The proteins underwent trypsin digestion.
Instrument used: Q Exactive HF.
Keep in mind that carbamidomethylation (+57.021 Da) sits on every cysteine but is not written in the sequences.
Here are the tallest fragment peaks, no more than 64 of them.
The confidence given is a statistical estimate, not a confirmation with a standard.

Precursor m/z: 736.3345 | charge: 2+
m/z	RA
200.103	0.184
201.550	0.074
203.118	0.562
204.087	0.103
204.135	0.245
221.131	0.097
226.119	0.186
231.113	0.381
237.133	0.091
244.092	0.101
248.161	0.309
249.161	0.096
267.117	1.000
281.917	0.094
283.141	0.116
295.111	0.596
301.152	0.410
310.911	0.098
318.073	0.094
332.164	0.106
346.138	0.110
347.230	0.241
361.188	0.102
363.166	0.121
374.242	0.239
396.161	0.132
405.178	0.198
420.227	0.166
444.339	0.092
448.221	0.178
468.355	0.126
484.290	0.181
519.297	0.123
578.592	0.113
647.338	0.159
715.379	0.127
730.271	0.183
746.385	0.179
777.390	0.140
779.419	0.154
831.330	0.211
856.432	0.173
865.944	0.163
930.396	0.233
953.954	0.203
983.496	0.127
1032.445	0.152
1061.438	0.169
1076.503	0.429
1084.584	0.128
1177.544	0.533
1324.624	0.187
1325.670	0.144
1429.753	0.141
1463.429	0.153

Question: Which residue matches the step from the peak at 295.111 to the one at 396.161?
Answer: They sit 101.050 apart, and that matches threonine (T) (residue mass 101.048).

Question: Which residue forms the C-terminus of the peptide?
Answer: Lysine (K)

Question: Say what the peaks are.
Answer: 231.113 [b2-CH4SO+], 248.161 [y2+], 267.117 [a2+], 295.111 [b2+], 347.230 [y3+], 396.161 [b3+], 484.290 [y4+], 746.385 [y6+], 856.432 [y7-H2O+], 1061.438 [b9-CH4SO+], 1076.503 [y9+], 1177.544 [y10+], 1324.624 [y11+]

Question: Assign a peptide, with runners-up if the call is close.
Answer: {"M(+15.99)FTSDQDFHVTK": "99%"}

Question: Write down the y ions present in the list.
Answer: y2, y3, y4, y6, y9, y10 and y11.

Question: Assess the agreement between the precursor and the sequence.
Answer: The theoretical m/z is 736.3297, which gives an error of +6.5 ppm.